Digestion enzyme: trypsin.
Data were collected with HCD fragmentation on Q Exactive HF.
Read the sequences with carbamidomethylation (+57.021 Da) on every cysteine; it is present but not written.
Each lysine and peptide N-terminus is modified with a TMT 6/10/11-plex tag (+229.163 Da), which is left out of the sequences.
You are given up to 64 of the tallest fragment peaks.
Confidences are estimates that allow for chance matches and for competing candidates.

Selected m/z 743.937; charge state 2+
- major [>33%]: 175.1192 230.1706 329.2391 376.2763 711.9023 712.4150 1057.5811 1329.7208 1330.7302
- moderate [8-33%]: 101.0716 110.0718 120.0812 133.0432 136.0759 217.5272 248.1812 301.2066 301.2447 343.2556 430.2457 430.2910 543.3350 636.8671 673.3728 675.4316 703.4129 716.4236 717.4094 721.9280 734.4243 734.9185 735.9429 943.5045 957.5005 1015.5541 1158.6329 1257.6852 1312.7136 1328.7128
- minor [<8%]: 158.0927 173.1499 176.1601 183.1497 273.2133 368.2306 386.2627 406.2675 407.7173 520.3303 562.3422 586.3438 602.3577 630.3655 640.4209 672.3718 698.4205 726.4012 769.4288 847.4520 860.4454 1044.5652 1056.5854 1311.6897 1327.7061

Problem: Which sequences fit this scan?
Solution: VTPLSCQILAR
Confidence: almost certain

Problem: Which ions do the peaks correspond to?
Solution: 175.1192 y1 | 847.4520 y7 | 1057.5811 y9 | 1158.6329 y10 | 329.2391 b1 | 430.2910 b2 | 640.4209 b4 | 1015.5541 b7 | 158.0927 y1-17 | 943.5045 y8-17 | 301.2447 a1 | 734.9185 precursor-18(2+) | 101.0716 immonium Q | 133.0432 immonium C(cam) | 230.1706 tag ion
Probably mixed in: AEIPEQFGPIR [z=2] - 543.3350 b3 | 717.4094 y6 | 769.4288 b5 | 1044.5652 b7 | 1056.5854 y9